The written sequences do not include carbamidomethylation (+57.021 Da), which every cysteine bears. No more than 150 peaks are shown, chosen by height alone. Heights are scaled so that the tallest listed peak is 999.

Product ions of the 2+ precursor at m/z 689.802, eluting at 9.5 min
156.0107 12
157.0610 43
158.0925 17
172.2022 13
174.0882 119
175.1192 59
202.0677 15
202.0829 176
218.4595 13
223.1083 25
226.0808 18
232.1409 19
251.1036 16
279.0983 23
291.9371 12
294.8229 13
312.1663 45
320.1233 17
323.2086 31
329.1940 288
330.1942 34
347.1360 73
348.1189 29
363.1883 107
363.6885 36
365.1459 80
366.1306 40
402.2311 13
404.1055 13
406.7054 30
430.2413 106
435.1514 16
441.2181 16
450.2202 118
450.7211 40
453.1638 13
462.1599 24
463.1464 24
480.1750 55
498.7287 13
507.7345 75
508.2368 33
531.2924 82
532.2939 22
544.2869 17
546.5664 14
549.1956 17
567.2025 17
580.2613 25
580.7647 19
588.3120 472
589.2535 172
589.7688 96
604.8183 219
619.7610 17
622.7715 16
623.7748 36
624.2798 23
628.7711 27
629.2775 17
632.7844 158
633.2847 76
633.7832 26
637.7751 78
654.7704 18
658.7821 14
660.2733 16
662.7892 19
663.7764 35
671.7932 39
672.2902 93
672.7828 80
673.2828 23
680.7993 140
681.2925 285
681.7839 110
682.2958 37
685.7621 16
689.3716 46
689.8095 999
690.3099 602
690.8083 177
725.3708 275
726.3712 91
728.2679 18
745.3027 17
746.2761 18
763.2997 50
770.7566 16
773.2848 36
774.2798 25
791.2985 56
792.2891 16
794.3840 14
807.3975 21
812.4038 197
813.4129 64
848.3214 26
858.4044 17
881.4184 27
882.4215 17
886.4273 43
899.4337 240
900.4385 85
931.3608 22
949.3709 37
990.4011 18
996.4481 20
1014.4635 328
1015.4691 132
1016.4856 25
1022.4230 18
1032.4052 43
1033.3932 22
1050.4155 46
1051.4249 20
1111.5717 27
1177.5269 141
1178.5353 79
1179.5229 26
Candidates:
1. NSYDSSHGTTPGR [99%]
Modified residues: none | Formula: C55H83N19O23 | Precursor neutral mass: 1377.589 Da | Residues the ladder does not order: none
Labelled peaks:
158.0925 → y1-NH3
174.0882 → a2
175.1192 → y1
202.0829 → b2
223.1083 → int(SY-CO)
232.1409 → y2
251.1036 → int(SY)
279.0983 → int(YD)
312.1663 → y3-NH3
329.1940 → y3
330.1942 → y3 13C
347.1360 → b3-H2O
348.1189 → b3-NH3
363.1883 → y7++
363.6885 → y7++ 13C
365.1459 → b3
366.1306 → int(SYD)
406.7054 → y8++
430.2413 → y4
441.2181 → y9-H2O++
450.2202 → y9++
450.7211 → y9++ 13C
453.1638 → int(SYDS)
462.1599 → b4-H2O
463.1464 → b4-NH3
480.1750 → b4
498.7287 → y10-H2O++
507.7345 → y10++
508.2368 → y10++ 13C
531.2924 → y5
532.2939 → y5 13C
549.1956 → b5-H2O
567.2025 → b5
580.2613 → y11-H2O++
580.7647 → y11-H2O++ 13C
588.3120 → y6
623.7748 → y12-H2O++
624.2798 → y12-H2O++ 13C
632.7844 → y12++
633.2847 → y12++ 13C
633.7832 → y12++ 13C2
680.7993 → p-H2O++
681.2925 → p-NH3++
689.8095 → p++
690.3099 → p++ 13C
690.8083 → p++ 13C2
725.3708 → y7
726.3712 → y7 13C
763.2997 → a7
773.2848 → b7-H2O
791.2985 → b7
794.3840 → y8-H2O
812.4038 → y8
813.4129 → y8 13C
848.3214 → b8
881.4184 → y9-H2O
882.4215 → y9-H2O 13C
899.4337 → y9
900.4385 → y9 13C
931.3608 → b9-H2O
949.3709 → b9
996.4481 → y10-H2O
1014.4635 → y10
1015.4691 → y10 13C
1022.4230 → a10
1032.4052 → b10-H2O
1033.3932 → b10-NH3
1050.4155 → b10
1051.4249 → b10 13C
1177.5269 → y11
1178.5353 → y11 13C

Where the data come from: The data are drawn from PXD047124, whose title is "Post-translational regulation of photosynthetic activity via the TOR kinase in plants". The sample derives from Nicotiana benthamiana. The study asks how TOR kinase regulates the chloroplast ppGpp synthase RSH3. Proteomic runs in Nicotiana benthamiana leaves test proximity labelling of proteins by TurboID-LST8 against a TurboID-YFP control (with or without co-expressed RSH3-GFP, 30 min or 2 h biotin). They also map phosphosites on immunoprecipitated RSH3 N-terminal region-GFP after TOR inhibition with AZD-8055 or a mock control. Experimental condition: material: leaf; treatment: biotin labelling; extract: streptavidin enrichment of biotinylated proteins. Enzyme: trypsin. Measured on Q Exactive (HCD).